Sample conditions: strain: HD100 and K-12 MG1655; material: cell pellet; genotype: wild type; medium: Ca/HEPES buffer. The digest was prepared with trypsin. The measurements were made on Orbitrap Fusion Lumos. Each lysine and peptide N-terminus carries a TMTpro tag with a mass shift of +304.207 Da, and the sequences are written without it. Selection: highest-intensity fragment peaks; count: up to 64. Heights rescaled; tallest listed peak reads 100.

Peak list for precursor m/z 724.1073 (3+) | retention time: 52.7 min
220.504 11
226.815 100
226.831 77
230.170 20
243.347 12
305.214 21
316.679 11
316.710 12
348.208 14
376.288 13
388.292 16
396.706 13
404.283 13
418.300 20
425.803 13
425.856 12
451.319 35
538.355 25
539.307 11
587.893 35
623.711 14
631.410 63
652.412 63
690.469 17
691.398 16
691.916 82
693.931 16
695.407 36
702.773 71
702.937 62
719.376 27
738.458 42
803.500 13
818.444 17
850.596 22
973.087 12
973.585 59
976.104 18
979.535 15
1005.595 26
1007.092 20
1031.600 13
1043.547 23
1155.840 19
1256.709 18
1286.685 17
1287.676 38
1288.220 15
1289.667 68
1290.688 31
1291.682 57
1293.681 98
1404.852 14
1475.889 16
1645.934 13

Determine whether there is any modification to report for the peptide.
Yes (oxidation on M10).

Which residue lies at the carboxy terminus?
K, lysine.

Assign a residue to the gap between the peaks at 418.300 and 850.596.
gap=432.296; residue=lysine (K) with a TMTpro tag; residue mass=432.302

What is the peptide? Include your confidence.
{"IKPQVETAPM[Oxidation]K": "very strong"}

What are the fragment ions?
451.319 [y1+], 695.407 [y3+], 348.208 [y3++], 418.300 [b1+], 850.596 [b2+], 425.803 [b2++], 538.355 [b4++], 587.893 [b5++], 652.412 [b6++], 1404.852 [b7+], 702.937 [b7++], 1475.889 [b8+], 738.458 [b8++], 631.410 [y3-CH4SO+], 1031.600 [y7-CH4SO+], 539.307 [y7-H2O++], 1256.709 [y9-CH4SO+], 693.931 [b7-H2O++], 702.773 [precursor-CH4SO+++], 305.214 [cleaved tag]

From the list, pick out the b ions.
b1, b2, b4, b5, b6, b7 and b8.

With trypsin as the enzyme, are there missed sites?
None.

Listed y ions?
y1 and y3.